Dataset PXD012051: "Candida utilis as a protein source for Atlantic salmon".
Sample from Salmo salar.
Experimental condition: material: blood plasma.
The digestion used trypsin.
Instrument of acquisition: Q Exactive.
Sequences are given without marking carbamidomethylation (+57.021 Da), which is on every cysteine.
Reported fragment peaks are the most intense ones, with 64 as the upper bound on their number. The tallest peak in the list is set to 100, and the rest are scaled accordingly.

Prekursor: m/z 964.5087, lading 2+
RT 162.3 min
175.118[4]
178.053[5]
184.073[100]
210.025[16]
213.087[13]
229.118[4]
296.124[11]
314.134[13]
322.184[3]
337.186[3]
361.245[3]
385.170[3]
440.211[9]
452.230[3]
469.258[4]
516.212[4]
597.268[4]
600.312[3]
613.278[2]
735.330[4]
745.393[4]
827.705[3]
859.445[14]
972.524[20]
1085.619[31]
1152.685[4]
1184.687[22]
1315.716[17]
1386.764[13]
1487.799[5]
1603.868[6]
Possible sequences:
1) LDPDTAMVLINYIFFR | confident, 99%
Modified residues: none; Monoisotopic mass: 1926.9914 Da; Intensity explained: 54%; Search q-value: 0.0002; Protein's organism: Salmo salar; Observed mass: 1927.003 Da
Fragment annotation:
175.118[4] <y1>
178.053[5] <unknown>
184.073[100] <unknown>
210.025[16] <unknown>
213.087[13] <internal DP>
229.118[4] <b2>
296.124[11] <internal PDT-H2O>
314.134[13] <internal PDT>
322.184[3] <y2>
337.186[3] <unknown>
361.245[3] <unknown>
385.170[3] <internal PDTA>
440.211[9] <unknown>
452.230[3] <y3-NH3>
469.258[4] <y3>
516.212[4] <internal PDTAM>
597.268[4] <unknown>
600.312[3] <unknown>
613.278[2] <b6>
735.330[4] <unknown>
745.393[4] <y5>
827.705[3] <unknown>
859.445[14] <y6>
972.524[20] <y7>
1085.619[31] <y8>
1152.685[4] <unknown>
1184.687[22] <y9>
1315.716[17] <y10>
1386.764[13] <y11>
1487.799[5] <y12>
1603.868[6] <unknown>